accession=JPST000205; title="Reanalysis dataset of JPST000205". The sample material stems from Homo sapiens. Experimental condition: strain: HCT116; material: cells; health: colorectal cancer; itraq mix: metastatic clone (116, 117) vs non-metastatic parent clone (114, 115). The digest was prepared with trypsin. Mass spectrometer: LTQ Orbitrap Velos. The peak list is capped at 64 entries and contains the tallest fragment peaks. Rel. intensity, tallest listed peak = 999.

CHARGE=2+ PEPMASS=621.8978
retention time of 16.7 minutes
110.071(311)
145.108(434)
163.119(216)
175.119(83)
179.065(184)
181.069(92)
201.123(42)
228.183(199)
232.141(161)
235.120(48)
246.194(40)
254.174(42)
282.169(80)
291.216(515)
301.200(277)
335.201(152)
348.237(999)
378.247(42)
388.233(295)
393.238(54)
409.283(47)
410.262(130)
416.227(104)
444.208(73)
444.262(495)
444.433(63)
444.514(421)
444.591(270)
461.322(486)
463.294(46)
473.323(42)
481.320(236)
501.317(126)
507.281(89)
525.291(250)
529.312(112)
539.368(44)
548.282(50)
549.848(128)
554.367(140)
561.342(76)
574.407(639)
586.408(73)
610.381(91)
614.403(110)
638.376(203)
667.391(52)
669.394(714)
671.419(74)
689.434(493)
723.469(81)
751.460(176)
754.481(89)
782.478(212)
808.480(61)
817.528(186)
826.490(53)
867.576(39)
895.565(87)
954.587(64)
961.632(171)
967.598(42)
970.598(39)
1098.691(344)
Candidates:
  (itraq4)-HK(itraq4)DLLGK(itraq4) (prob. 0.99)
PTMs: an iTRAQ 4-plex tag on the N-terminus, an iTRAQ 4-plex tag on K2 and an iTRAQ 4-plex tag on K7
Elemental formula: C48[13C]9H99N14[15N]3O13
Calculated mass: 1241.7821 Da
Precursor error: -0.9 ppm
Matched intensity: 53%
Bonds covered: 6 of 6
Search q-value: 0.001
Source protein: Epithelial splicing regulatory protein 1 (ESRP1, Q6NXG1)
Position in protein: 390-396
Species: Homo sapiens
Order not fixed by the main ion series: none
Labelled peaks:
  110.071 imm H
  145.108 tag ion
  254.174 a1
  282.169 b1
  291.216 y1
  348.237 y2
  388.233 int K(itraq4)D
  461.322 y3
  481.320 y6(2+)
  501.317 int K(itraq4)DL
  554.367 b2
  574.407 y4
  614.403 int K(itraq4)DLL
  669.394 b3
  671.419 y5-18
  689.434 y5
  754.481 a4
  782.478 b4
  895.565 b5
  961.632 y6